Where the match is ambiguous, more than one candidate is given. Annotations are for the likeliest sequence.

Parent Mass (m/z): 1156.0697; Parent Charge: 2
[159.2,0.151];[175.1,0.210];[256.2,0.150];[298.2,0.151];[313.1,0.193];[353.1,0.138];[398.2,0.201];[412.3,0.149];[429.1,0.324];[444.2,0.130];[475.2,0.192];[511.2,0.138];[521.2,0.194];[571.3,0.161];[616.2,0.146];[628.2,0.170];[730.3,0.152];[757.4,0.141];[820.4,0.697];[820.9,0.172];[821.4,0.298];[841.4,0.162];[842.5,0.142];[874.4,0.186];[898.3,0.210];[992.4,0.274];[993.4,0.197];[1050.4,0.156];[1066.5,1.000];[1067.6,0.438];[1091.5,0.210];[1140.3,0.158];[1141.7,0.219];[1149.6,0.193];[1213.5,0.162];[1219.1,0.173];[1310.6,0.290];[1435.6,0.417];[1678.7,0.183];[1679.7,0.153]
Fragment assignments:
175.1	y1+ +R
841.4	y8+
898.3	y9+ +G
1066.5	y11+ +PA
1213.5	y12+ +M[+15.9949]
429.1	b3+ +WQN
511.2	y5-H2O+
298.2	b2-NH3+
1067.6	y11+ isotope
Ranking: {"WQNPWTGEVM[+15.9949]PAGPNTALGLR": 0.90}
Calculated monoisotopic mass: 2310.1215 Da
Error: +1.4 ppm
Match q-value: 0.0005
Organism: Trichodesmium erythraeum
Neutral mass: 2310.125 Da
Residues the ladder does not order: W1-N3, P4-V9, P11-A12, P14-L20

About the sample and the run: In terms of species, the sample is from Trichodesmium erythraeum IMS101. For digestion, trypsin was used. Analysis was carried out on Orbitrap Fusion. Fragment tolerance: 0.5 m/z.